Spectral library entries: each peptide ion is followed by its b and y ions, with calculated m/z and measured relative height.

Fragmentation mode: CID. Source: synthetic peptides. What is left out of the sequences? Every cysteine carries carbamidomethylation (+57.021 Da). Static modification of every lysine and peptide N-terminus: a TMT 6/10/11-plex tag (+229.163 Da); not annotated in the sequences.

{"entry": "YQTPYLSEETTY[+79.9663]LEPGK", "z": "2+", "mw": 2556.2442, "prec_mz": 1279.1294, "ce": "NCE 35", "msms": {"530.350": [1000, "y(3)"], "995.540": [370, "b(6)"], "622.340": [340, "b(3)"], "521.292": [190, "b(2)"], "1211.615": [190, "b(8)"], "1217.602": [180, "y(8)"], "1562.719": [180, "y(11)"], "1340.657": [170, "b(9)"], "882.456": [160, "b(5)"], "659.393": [150, "y(4)"], "772.477": [150, "y(5)"], "1015.506": [140, "y(6)"], "1935.919": [140, "y(14)"], "1082.572": [120, "b(7)"], "1116.554": [110, "y(7)"], "1838.866": [100, "y(13)"], "1441.705": [80, "b(10)"], "393.234": [70, "b(1)"], "1898.866": [70, "b(13)"], "376.276": [60, "y(1)"], "968.463": [50, "y(14) 2+"], "1542.753": [50, "b(11)"], "1675.803": [50, "y(12)"], "1346.644": [40, "y(9)"], "1785.782": [30, "b(12)"], "433.297": [20, "y(2)"], "719.393": [20, "b(4)"], "838.405": [20, "y(12) 2+"], "1018.987": [20, "y(15) 2+"], "1475.687": [20, "y(10)"], "919.937": [10, "y(13) 2+"]}}

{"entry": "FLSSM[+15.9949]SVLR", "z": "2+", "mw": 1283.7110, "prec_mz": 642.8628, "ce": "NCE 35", "msms": {"377.239": [1000, "b(1)"], "908.487": [968, "y(8)"], "490.323": [905, "b(2)"], "1110.607": [825, "b(8)"], "997.523": [667, "b(7)"], "795.403": [571, "y(7)"], "577.355": [397, "b(3)"], "811.422": [381, "b(5)"], "898.454": [270, "b(6)"], "474.303": [190, "y(4)"], "664.387": [159, "b(4)"], "708.371": [159, "y(6)"], "387.271": [127, "y(3)"], "621.339": [111, "y(5)"], "288.203": [79, "y(2)"], "454.747": [63, "y(8) 2+"]}}

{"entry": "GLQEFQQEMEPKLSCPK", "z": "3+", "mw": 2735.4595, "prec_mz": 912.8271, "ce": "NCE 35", "msms": {"644.397": [1000, "y(7) 2+"], "1449.688": [410, "b(10)"], "473.328": [260, "y(2)"], "952.503": [250, "b(12) 2+"], "1132.576": [250, "b(15) 2+"], "1287.786": [250, "y(7)"], "774.438": [240, "y(9) 2+"], "657.377": [210, "b(4)"], "1189.605": [210, "b(8)"], "720.391": [190, "y(4)"], "1009.045": [190, "b(13) 2+"], "833.475": [170, "y(5)"], "932.504": [140, "b(6)"], "804.445": [130, "b(5)"], "1190.733": [130, "y(6)"], "708.918": [120, "y(8) 2+"], "528.334": [100, "b(3)"], "1040.552": [100, "y(13) 2+"], "1052.561": [100, "b(14) 2+"], "1105.073": [100, "y(14) 2+"], "1169.103": [100, "y(15) 2+"], "1320.646": [100, "b(9)"], "633.359": [90, "y(3)"], "838.959": [90, "y(10) 2+"], "1060.562": [90, "b(7)"], "376.276": [60, "y(1)"], "400.276": [60, "b(2)"], "967.018": [40, "y(12) 2+"], "1416.828": [40, "y(8)"], "1225.645": [30, "y(16) 2+"], "287.192": [20, "b(1)"], "1547.869": [20, "y(9)"], "417.241": [10, "y(5) 2+"], "902.989": [10, "y(11) 2+"], "1181.103": [10, "b(16) 2+"], "1676.912": [10, "y(10)"]}}

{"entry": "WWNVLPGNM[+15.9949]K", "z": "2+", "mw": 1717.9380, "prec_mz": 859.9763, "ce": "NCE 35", "msms": {"928.524": [1000, "b(5)"], "791.428": [880, "y(5)"], "815.440": [550, "b(4)"], "904.512": [250, "y(6)"], "716.372": [200, "b(3)"], "416.250": [150, "b(1)"], "1117.624": [140, "y(8)"], "1303.703": [130, "y(9)"], "602.329": [110, "b(2)"], "1003.581": [90, "y(7)"], "376.276": [50, "y(1)"], "694.376": [40, "y(4)"], "1196.641": [30, "b(8)"], "523.311": [20, "y(2)"], "637.354": [20, "y(3)"], "1025.577": [20, "b(6)"], "1082.599": [20, "b(7)"], "1343.677": [20, "b(9)"]}}

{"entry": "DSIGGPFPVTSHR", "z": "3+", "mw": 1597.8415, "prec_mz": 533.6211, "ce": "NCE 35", "msms": {"696.379": [1000, "y(6)"], "659.356": [880, "b(5)"], "348.693": [400, "y(6) 2+"], "500.258": [400, "y(4)"], "903.477": [370, "b(7)"], "470.754": [150, "y(8) 2+"], "599.326": [150, "y(5)"], "602.335": [90, "b(4)"], "399.210": [80, "y(3)"], "545.313": [80, "b(3)"], "499.264": [50, "y(9) 2+"], "843.447": [50, "y(7)"], "627.833": [40, "y(12) 2+"], "175.119": [30, "y(1)"], "250.632": [20, "y(4) 2+"], "312.178": [20, "y(2)"], "432.229": [20, "b(2)"], "712.872": [20, "b(12) 2+"], "345.197": [10, "b(1)"], "422.227": [10, "y(7) 2+"], "584.317": [10, "y(11) 2+"], "756.409": [10, "b(6)"]}}